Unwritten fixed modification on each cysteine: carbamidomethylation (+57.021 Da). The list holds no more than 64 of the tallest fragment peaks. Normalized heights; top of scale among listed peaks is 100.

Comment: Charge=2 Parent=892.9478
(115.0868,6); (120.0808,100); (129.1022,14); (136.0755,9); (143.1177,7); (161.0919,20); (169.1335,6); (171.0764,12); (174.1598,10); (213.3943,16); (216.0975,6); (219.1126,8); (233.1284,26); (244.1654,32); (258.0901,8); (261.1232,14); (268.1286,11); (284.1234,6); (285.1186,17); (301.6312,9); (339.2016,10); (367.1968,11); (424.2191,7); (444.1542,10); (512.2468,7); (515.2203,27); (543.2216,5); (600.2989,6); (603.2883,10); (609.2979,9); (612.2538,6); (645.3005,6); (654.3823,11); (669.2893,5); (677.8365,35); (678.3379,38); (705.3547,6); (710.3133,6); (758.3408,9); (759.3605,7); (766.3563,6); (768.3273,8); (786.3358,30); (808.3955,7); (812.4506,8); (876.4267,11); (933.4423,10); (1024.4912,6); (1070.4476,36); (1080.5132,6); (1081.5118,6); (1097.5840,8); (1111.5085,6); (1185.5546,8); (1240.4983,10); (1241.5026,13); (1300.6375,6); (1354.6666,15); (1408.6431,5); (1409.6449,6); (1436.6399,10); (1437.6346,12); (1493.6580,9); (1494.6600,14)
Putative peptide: AVPYPCGEVSAPEALPK (0.90)
Formula: C80H125N19O25S | Calculated monoisotopic mass: 1783.8815 Da | Error: -0.2 ppm | Cleavages seen: 5 of 16 | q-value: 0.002 | Precursor neutral mass: 1783.881 Da | Specificity: one end was not made by the enzyme | Residues the ladder does not order: A1-Y4, P5-C6, G7-V9, S10-A11, P12-L15, P16-K17
What each peak is: 244.1654 is y2, 654.3823 is y6, 812.4506 is y8, 1097.5840 is y11, 1354.6666 is y13, 677.8365 is y13 2+, 129.1022 is y1-H2O, 143.1177 is a2, 136.0755 is immonium Y, 678.3379 is y13 2+ M+1

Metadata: The sample is from Xenopus laevis. Conditions of this sample: material: calvaria bone (frontoparietal); time: stage NF60 (metamorphic tadpole). Protease for the digest: trypsin. Acquisition: HCD on Q Exactive HF-X.